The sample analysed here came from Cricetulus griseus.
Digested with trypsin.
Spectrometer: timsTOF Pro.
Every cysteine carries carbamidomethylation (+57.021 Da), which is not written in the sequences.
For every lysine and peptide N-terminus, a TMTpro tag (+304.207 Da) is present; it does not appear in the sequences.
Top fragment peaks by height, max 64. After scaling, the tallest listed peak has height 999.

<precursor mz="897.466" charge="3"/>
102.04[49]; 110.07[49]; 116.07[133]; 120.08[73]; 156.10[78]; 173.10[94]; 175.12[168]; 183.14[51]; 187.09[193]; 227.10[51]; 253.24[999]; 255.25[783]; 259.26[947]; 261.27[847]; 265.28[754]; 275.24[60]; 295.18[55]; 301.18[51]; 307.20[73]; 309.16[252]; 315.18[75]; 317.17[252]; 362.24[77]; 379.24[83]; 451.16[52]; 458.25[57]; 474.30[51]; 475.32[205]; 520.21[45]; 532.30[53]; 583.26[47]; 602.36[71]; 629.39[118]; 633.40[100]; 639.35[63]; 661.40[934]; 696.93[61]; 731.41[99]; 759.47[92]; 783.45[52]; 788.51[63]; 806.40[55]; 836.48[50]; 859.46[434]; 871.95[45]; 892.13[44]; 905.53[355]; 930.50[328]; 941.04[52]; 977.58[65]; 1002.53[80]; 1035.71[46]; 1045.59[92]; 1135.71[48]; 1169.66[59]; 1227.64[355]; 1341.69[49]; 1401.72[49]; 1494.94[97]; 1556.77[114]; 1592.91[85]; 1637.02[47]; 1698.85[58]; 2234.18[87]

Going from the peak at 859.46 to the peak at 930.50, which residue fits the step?
Gap of 71.04 observed, consistent with residue mass 71.04 for alanine (A).

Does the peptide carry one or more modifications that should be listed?
The answer is no.

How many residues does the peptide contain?
Residue count: 25.

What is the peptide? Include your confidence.
GLWPFASATGGGGPEAAGAEQSLVR
P(correct): 0.99

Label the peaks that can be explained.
{"imm(F)": 120.08, "y1": 175.12, "b1": 362.24, "y4": 474.30, "b2": 475.32, "y5": 602.36, "a3": 633.40, "b3": 661.40, "y6": 731.41, "y8": 859.46, "b5": 905.53, "y9": 930.50, "b7-H2O": 1045.59, "y12": 1227.64, "y14": 1341.69, "y17": 1556.77}